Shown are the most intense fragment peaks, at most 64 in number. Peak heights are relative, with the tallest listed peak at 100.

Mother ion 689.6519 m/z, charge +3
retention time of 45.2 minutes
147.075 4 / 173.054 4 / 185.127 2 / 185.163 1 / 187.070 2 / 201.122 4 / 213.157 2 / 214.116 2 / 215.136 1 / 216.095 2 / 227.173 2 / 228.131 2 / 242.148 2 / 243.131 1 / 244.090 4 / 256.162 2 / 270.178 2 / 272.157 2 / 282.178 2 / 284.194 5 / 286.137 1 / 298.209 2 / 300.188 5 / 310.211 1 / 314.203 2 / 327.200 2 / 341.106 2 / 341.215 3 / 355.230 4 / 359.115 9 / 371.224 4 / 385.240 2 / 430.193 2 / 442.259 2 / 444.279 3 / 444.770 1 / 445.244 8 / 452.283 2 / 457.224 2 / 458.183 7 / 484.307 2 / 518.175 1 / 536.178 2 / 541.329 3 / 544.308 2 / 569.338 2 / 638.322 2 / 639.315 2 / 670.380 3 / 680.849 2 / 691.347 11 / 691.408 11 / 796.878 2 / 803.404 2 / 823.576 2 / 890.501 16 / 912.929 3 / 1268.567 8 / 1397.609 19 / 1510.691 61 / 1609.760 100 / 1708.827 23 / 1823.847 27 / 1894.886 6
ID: GDADVVIEARSGPQAHEGAGM (probable)
Formula: C84H135N27O32S | Calculated mass: 2065.9487 Da | Bond coverage: 7 of 20 | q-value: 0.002 | From protein: Neuropeptide-Like Protein (nlp-20, Q94233) | Residues: 57-77 | Taxon: Caenorhabditis elegans | Neutral mass: 2065.934 Da
What each peak is: 1609.760: y16; 1510.691: y15; 1823.847: y18; 1708.827: y17; 1397.609: y14; 359.115: b4; 1268.567: y13; 458.183: b5; 1894.886: y19; 173.054: b2; 244.090: b3; 213.157: internal VI; 187.070: internal DA; 216.095: a3; 341.106: b4-H2O; 286.137: internal ADV; 185.163: internal VI-CO; 243.131: internal IE; 215.136: internal IE-CO

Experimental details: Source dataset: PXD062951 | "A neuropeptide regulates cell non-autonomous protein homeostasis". Material from Caenorhabditis elegans was analysed. The study asks how activating the endoplasmic reticulum unfolded protein response in glia signals to peripheral tissues in C. elegans, and which neuropeptides are involved. Endogenous neuropeptides were profiled in day 2 adult worms from different strains, with ten replicates per strain, alongside genetic screens that pointed to FLP-17. Conditions of this sample: material: whole worms (adult hermaphrodites); time: day 2 of adulthood; medium: liquid culture with E. coli OP50; extract: methanol/water/acetic acid peptide extract, delipidated, size-excluded, C18 desalted. Which protease was used? None; the peptides were measured undigested. Tandem mass spectra were obtained on Q Exactive.